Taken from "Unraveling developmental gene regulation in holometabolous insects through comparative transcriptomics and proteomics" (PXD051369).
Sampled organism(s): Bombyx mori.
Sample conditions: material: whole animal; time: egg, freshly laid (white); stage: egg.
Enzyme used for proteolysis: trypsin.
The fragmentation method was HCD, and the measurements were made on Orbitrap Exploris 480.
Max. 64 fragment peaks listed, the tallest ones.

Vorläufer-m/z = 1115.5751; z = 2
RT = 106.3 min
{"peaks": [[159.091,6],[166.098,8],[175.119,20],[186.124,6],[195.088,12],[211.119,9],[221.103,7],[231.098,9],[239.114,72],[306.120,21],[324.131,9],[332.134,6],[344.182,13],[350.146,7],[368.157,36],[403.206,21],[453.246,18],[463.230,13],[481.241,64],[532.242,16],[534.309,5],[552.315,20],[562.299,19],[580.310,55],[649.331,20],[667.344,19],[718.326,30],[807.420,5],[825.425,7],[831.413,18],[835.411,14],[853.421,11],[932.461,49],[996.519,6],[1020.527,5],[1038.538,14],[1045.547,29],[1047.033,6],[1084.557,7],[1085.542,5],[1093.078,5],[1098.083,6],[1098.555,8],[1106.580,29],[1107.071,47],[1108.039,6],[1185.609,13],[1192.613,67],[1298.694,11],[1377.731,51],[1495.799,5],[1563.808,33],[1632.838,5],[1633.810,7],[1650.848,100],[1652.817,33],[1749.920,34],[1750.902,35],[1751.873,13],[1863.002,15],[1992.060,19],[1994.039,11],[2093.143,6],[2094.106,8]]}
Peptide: HTELVSWK(cam)FITLWENNR
Probability correct: 0.90
Runners-up: none found
Molecular formula: C103H152N28O28
Error: +1.1 ppm
Intensity explained: 80%
Backbone bonds with an ion: 13 of 16
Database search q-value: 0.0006
Observed mass: 2229.136 Da
Order taken from the database: H1-T2, W13-E14
Peak identities: [(159.091, "W immonium"), (175.119, "y1"), (211.119, "a2"), (221.103, "b2-H2O"), (231.098, "int TE"), (239.114, "b2"), (344.182, "int TEL"), (350.146, "b3-H2O"), (368.157, "b3"), (403.206, "y3"), (453.246, "a4"), (463.230, "b4-H2O"), (481.241, "b4"), (552.315, "a5"), (562.299, "b5-H2O"), (580.310, "b5"), (649.331, "b6-H2O"), (667.344, "b6"), (718.326, "y5"), (825.425, "a7"), (831.413, "y6"), (835.411, "b7-H2O"), (853.421, "b7"), (932.461, "y7"), (996.519, "y15++"), (1020.527, "b8-H2O"), (1038.538, "b8"), (1045.547, "y8"), (1106.580, "parent-H2O++"), (1107.071, "parent-NH3++"), (1185.609, "b9"), (1192.613, "y9"), (1298.694, "b10"), (1377.731, "y10"), (1495.799, "b12-NH3"), (1563.808, "y11"), (1632.838, "y12-H2O"), (1633.810, "y12-NH3"), (1650.848, "y12"), (1749.920, "y13"), (1863.002, "y14")]